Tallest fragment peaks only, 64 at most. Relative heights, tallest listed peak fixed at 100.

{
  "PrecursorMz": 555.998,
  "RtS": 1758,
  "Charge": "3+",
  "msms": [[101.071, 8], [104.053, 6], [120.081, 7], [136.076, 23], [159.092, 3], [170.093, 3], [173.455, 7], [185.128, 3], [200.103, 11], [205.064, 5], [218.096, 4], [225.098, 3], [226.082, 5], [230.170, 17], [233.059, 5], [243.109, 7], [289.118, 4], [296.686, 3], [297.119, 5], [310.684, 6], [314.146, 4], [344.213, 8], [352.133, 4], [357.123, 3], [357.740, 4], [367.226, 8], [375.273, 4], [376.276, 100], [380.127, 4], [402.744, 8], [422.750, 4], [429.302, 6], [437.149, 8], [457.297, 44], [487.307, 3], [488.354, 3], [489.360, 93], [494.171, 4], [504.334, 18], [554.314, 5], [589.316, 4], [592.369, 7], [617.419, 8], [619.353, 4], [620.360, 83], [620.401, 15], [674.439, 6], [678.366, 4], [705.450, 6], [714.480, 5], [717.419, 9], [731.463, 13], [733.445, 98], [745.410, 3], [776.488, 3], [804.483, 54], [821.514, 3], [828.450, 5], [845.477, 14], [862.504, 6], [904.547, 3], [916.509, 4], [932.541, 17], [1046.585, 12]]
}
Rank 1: (tmt)-NLYLAQNMLK(tmt) [confident]
Explained intensity: 77% | Bond coverage: 9 of 9 | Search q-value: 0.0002 | Organism: Homo sapiens | Observed mass: 1664.972 Da
Ions assigned:
101.071  imm(Q)
104.053  imm(M)
136.076  imm(Y)
185.128  internal-LA
200.103  internal-AQ
230.170  cleaved tag
243.109  internal-QN
314.146  internal-AQN
344.213  b(1)
376.276  y(1)
429.302  a(2)
457.297  b(2)
489.360  y(2)
592.369  a(3)
620.360  b(3)
620.401  y(3)
705.450  a(4)
717.419  y(4)-17
733.445  b(4)
776.488  a(5)
804.483  b(5)
845.477  y(5)-17
862.504  y(5)
904.547  a(6)
916.509  y(6)-17
932.541  b(6)
1046.585  b(7)

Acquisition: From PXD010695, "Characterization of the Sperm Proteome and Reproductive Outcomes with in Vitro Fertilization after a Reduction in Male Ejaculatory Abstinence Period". The analysed material came from Homo sapiens. Sample details: material: sperm from semen; clinical group: normal. The protease used was trypsin. The instrument in this experiment was Orbitrap Fusion; ions were fragmented by HCD.